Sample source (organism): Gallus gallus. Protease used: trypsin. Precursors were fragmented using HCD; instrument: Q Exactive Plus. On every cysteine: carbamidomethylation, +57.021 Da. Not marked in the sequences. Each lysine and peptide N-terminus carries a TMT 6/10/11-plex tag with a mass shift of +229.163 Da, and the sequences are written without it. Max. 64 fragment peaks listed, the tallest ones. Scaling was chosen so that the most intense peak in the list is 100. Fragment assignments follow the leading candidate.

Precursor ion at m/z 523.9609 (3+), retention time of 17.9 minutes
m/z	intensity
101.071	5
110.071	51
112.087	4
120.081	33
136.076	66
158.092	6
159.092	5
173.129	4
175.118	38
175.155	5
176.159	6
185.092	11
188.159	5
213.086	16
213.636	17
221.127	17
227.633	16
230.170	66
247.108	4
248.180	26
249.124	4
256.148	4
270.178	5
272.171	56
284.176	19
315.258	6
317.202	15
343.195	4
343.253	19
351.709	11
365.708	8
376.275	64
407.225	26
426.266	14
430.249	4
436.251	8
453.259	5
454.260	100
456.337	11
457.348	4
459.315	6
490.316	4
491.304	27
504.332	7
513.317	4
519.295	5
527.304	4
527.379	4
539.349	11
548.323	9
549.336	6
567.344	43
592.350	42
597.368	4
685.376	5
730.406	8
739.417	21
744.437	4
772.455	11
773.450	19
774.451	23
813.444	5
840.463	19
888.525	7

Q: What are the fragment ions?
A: 376.275: y1 +K, 491.304: y2 +D, 592.350: y3 +T, 739.417: y4 +F, 840.463: y5 +T, 317.202: b1 +S, 454.260: b2 +H, 227.633: b2^2, 567.344: b3 +L, 284.176: b3^2, 730.406: b4 +Y, 365.708: b4^2, 436.251: b2-H2O, 549.336: b3-H2O, 813.444: b5-H2O, 407.225: b5-H2O^2, 426.266: a2, 539.349: a3, 221.127: internal TF-CO, 249.124: internal TF, 110.071: H immonium, 120.081: F immonium, 136.076: Y immonium, 230.170: tag ion

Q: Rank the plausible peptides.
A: SHLYTFTDK (prob. 0.99)

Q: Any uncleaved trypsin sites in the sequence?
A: None present.

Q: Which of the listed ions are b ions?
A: b1, b2, b3 and b4.